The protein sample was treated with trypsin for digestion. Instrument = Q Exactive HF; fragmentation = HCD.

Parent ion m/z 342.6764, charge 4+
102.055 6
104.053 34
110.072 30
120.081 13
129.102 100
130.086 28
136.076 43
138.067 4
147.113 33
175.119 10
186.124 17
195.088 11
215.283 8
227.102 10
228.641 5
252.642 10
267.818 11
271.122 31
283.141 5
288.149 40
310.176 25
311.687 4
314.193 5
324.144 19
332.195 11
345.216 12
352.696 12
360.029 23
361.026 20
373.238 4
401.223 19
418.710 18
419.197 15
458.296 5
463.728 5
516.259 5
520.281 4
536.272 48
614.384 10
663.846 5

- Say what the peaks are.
  Imm-E = 102.055 | Imm-M = 104.053 | y1-H2O = 129.102 | y1-NH3 = 130.086 | Imm-Y = 136.076 | y1 = 147.113 | internal GK = 186.124 | internal PE = 227.102 | b2-NH3 = 271.122 | b2 = 288.149 | y2 = 310.176 | y7^2 = 418.710 | internal RMID = 516.259 | y4 = 536.272

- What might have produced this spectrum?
  MRMIDGKPEYK
Confidence: very high

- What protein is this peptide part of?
  Mitochondrial 2-oxoglutarate/malate carrier protein (Slc25a11, Q9CR62), residues 250 to 260.

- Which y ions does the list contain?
  y1, y2, y4 and y7.

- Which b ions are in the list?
  b2.

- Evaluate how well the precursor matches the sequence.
  theoretical_mz=342.6757; error=+2.0 ppm.